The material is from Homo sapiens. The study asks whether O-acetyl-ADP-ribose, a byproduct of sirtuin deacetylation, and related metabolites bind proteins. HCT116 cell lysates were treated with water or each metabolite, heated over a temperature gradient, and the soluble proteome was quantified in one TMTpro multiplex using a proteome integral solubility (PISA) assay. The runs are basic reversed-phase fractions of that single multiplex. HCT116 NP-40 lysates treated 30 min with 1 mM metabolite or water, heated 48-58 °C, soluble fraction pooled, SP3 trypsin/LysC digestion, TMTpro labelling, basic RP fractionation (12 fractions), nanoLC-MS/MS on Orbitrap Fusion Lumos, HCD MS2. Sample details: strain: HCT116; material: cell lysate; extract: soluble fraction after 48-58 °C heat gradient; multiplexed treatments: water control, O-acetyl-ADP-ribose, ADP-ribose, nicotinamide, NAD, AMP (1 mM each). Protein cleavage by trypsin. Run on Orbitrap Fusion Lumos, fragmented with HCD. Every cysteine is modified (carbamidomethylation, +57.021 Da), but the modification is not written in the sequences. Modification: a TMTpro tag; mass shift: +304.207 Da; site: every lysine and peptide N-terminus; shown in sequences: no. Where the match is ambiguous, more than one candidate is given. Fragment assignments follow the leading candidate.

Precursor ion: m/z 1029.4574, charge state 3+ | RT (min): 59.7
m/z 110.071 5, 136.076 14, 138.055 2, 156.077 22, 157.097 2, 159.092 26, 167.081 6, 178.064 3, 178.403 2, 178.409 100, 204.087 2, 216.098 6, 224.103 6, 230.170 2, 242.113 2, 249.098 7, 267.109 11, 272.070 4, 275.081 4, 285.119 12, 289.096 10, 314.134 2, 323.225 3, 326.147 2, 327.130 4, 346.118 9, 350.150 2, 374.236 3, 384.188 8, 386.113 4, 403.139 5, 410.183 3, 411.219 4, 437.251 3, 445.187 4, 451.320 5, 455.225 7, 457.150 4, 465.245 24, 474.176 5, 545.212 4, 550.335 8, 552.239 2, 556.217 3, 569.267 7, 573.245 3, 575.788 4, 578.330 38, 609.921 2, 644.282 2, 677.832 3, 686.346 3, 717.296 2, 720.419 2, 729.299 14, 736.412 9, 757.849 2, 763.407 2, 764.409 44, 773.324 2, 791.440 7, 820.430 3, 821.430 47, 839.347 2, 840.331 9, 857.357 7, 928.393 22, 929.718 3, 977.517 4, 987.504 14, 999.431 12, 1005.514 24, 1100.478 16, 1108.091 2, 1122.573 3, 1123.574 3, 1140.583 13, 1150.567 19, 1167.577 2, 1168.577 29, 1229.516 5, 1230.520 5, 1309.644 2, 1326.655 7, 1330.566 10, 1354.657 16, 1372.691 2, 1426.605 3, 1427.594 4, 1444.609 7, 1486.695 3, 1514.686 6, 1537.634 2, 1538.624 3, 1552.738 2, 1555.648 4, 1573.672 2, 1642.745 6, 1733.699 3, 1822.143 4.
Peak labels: 110.071 = H immonium; 136.076 = Y immonium; 156.077 = y1; 159.092 = W immonium; 216.098 = internal NT; 224.103 = internal GPS-H2O; 242.113 = internal GPS; 267.109 = y2-H2O; 275.081 = internal CN; 285.119 = y2; 289.096 = internal CQ; 346.118 = internal CNA; 350.150 = internal YW; 384.188 = y3; 403.139 = internal CQN; 437.251 = a1; 445.187 = internal CNAV; 455.225 = y4; 465.245 = b1; 474.176 = internal AQCN; 550.335 = a2; 552.239 = y5-NH3; 569.267 = y5; 578.330 = b2; 729.299 = y6; 736.412 = a3; 764.409 = b3; 821.430 = b4; 839.347 = y7-H2O; 840.331 = y7-NH3; 857.357 = y7; 928.393 = y8; 977.517 = a6; 987.504 = b6-H2O; 999.431 = y9; 1005.514 = b6; 1100.478 = y10; 1140.583 = a7; 1150.567 = b7-H2O; 1168.577 = b7; 1229.516 = y11; 1230.520 = y11 isotope; 1326.655 = a8; 1330.566 = y12; 1354.657 = b8; 1426.605 = y13-H2O; 1427.594 = y13-NH3; 1444.609 = y13; 1486.695 = a9; 1514.686 = b9; 1555.648 = y14-NH3; 1642.745 = b10
Call: CIWGPSYWCQNTETAAQCNAVEH (confident)
PTMs: only the fixed ones; Chemical formula: C126[13C]7H193N35[15N]2O42S3; Precursor mass error: +2.0 ppm; Intensity explained: 71%; Cleavages seen: 21 of 22; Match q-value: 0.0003; Protein: Prosaposin (PSAP, P07602); Location: 495-517; Precursor neutral mass: 3085.350 Da; Specificity: one end was not made by the enzyme; Residues the ladder does not order: P5-S6